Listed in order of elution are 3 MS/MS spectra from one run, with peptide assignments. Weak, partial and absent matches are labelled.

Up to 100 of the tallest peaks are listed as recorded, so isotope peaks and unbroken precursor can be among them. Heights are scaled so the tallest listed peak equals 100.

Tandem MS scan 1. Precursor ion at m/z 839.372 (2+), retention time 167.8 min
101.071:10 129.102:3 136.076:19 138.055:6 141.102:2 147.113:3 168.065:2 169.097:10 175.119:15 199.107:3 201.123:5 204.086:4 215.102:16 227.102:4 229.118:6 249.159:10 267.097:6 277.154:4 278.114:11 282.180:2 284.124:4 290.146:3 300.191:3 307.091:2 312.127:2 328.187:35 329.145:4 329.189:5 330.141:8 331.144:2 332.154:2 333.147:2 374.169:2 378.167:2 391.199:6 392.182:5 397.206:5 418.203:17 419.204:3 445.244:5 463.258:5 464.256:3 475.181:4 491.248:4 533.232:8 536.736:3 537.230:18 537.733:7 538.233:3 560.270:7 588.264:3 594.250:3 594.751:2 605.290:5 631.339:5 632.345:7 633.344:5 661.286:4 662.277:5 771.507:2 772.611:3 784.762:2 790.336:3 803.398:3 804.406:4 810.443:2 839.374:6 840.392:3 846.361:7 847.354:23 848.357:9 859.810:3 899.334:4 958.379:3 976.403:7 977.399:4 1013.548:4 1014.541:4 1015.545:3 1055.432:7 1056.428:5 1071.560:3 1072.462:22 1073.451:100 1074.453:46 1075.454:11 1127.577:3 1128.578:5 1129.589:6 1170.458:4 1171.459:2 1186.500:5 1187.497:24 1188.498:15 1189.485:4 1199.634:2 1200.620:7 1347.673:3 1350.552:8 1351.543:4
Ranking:
#1 VDLYNPEGQQ(deam)DQDR - 75%
#2 VDLYNPEGQ(deam)QDQDR - 25%
The fragments leave the site open.
Measured neutral mass: 1676.729 Da
Annotated peaks, assuming the first: 101.07 = immonium Q, 136.08 = immonium Y, 175.12 = y1, 199.11 = internal PE-CO, 201.12 = internal DL-CO, 215.10 = b2, 227.10 = internal PE, 229.12 = internal DL, 249.16 = internal LY-CO, 277.15 = internal LY, 278.11 = internal YN, 284.12 = internal PEG, 290.15 = y2, 300.19 = a3, 328.19 = b3, 329.19 = b3 iso1, 391.20 = internal LYN, 392.18 = internal DLY, 418.20 = y3, 419.20 = y3 iso1, 463.26 = a4, 491.25 = b4, 533.23 = y4, 537.23 = y9(2+), 537.73 = y9(2+) iso1, 538.23 = y9(2+) iso2, 588.26 = b5-NH3, 594.25 = y10(2+), 594.75 = y10(2+) iso1, 605.29 = b5, 662.28 = y5, 790.34 = y6, 839.37 = parent(2+), 847.35 = y7, 848.36 = y7 iso1, 958.38 = y8-H2O, 976.40 = y8, 977.40 = y8 iso1, 1055.43 = y9-H2O, 1056.43 = y9-H2O iso1, 1073.45 = y9, 1074.45 = y9 iso1, 1075.45 = y9 iso2, 1170.46 = y10-NH3, 1171.46 = y10-NH3 iso1, 1187.50 = y10, 1188.50 = y10 iso1, 1350.55 = y11

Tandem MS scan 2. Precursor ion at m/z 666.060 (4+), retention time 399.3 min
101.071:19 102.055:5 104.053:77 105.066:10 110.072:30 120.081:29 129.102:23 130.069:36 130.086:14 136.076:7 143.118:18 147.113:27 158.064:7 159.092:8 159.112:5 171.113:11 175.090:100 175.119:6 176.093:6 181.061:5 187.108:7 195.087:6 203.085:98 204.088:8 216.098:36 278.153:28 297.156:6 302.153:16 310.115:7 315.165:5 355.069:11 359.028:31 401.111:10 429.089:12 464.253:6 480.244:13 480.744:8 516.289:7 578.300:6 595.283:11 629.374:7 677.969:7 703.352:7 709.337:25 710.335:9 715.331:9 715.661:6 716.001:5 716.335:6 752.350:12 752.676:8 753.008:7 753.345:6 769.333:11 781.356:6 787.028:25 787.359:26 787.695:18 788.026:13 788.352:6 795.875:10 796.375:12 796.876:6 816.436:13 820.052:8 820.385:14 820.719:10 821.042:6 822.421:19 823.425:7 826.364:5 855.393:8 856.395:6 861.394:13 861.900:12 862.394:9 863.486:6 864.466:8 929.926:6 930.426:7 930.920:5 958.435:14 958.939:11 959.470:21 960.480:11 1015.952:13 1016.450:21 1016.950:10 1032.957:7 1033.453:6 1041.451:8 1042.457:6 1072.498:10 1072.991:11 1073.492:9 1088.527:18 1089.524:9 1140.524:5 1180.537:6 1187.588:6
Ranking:
#1 MAVSQIDGHMSGQMVEHLMNSVMK selected as M+1 - 90%
Modifications: none
Measured neutral mass: 2660.211 Da (M+1 peak)
Annotated peaks: 101.07 = immonium Q, 102.06 = immonium E, 104.05 = immonium M, 110.07 = immonium H, 129.10 = y1-H2O, 130.09 = y1-NH3, 143.12 = internal AV-CO, 147.11 = y1, 159.11 = internal VS-CO, 171.11 = internal AV, 175.09 = a2, 176.09 = a2 iso1, 187.11 = internal VS, 195.09 = internal GH, 203.09 = b2, 204.09 = b2 iso1, 216.10 = internal SQ, 278.15 = y2, 297.16 = internal VSQ-H2O, 302.15 = b3, 310.12 = internal DGH, 315.17 = internal VSQ, 464.25 = y4, 480.24 = y8(2+), 480.74 = y8(2+) iso1, 578.30 = y5, 709.34 = y6, 710.34 = y6 iso1, 715.33 = y19(3+), 715.66 = y19(3+) iso1, 716.00 = y19(3+) iso2, 716.34 = y19(3+) iso3, 752.35 = y13(2+), 787.03 = y21(3+), 787.36 = y21(3+) iso1, 787.70 = y21(3+) iso2, 788.03 = y21(3+) iso3, 795.88 = y14(2+), 796.38 = y14(2+) iso1, 796.88 = y14(2+) iso2, 820.05 = y22(3+), 820.39 = y22(3+) iso1, 820.72 = y22(3+) iso2, 822.42 = y7, 823.43 = y7 iso1, 861.39 = y15(2+), 861.90 = y15(2+) iso1, 862.39 = y15(2+) iso2, 929.93 = y16(2+), 930.43 = y16(2+) iso1, 930.92 = y16(2+) iso2, 958.44 = y17(2+), 958.94 = y17(2+) iso1, 959.47 = y8, 960.48 = y8 iso1, 1015.95 = y18(2+), 1016.45 = y18(2+) iso1, 1016.95 = y18(2+) iso2, 1032.96 = b19-H2O(2+), 1033.45 = b19-H2O(2+) iso1, 1072.50 = y19(2+), 1072.99 = y19(2+) iso1, 1073.49 = y19(2+) iso2, 1088.53 = y9, 1089.52 = y9 iso1, 1187.59 = y10

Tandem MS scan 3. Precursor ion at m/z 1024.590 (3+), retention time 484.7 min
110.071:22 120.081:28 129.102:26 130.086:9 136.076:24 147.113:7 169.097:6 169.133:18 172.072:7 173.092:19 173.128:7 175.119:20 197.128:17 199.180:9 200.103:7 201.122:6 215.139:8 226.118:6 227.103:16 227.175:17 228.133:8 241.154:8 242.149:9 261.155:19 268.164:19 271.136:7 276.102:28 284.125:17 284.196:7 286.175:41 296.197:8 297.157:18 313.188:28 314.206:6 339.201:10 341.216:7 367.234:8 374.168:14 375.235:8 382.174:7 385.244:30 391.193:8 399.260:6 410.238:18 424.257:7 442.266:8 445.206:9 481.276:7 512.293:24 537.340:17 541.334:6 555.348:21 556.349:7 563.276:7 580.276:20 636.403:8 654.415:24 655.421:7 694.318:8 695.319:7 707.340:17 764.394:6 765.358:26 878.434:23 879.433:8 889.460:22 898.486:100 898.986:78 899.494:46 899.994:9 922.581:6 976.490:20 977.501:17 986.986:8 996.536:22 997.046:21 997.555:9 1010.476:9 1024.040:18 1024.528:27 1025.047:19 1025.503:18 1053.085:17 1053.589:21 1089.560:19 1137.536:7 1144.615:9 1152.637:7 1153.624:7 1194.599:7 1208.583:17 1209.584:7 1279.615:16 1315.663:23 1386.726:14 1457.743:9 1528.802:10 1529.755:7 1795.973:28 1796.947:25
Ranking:
#1 TALVLGVIQ(deam)ALPVPGLAAAYDDALLIHSLR - 75%
#2 TALVLGVIQALPVPGLAAAYDDALLIHSLR selected as M+1 - 25%
The extra dalton could be deamidation or an isotope peak.
Measured neutral mass: 3070.748 Da
Annotated peaks, assuming the first: 110.07 = immonium H, 136.08 = immonium Y, 169.13 = internal PV-CO, 173.09 = b2, 173.13 = internal SL-CO, 175.12 = y1, 197.13 = internal PV, 199.18 = internal LL-CO, 201.12 = internal SL, 227.18 = internal LL, 242.15 = internal GLA, 268.16 = b3-H2O, 284.20 = internal ALV, 286.18 = b3, 313.19 = y5(2+), 339.20 = internal PGLA, 367.23 = b4-H2O, 375.24 = y3, 385.24 = b4, 410.24 = internal PGLAA, 481.28 = internal PGLAAA, 512.29 = y4, 537.34 = b6-H2O, 555.35 = b6, 556.35 = b6 iso1, 636.40 = b7-H2O, 654.42 = b7, 655.42 = b7 iso1, 898.49 = y17(2+), 898.99 = y17(2+) iso1, 899.49 = y17(2+) iso2, 899.99 = y17(2+) iso3, 922.58 = y8, 996.54 = y19(2+), 997.05 = y19(2+) iso1, 997.56 = y19(2+) iso2, 1053.09 = y20(2+), 1053.59 = y20(2+) iso1, 1144.62 = y22-NH3(2+), 1152.64 = y10, 1386.73 = y12, 1528.80 = y14, 1795.97 = y17

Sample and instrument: Organism(s): Homo sapiens. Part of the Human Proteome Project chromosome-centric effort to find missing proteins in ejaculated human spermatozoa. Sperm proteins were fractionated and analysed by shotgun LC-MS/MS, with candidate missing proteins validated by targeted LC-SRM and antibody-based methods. Sample conditions: material: ejaculated spermatozoa. Digested with trypsin. The fragmentation method was HCD.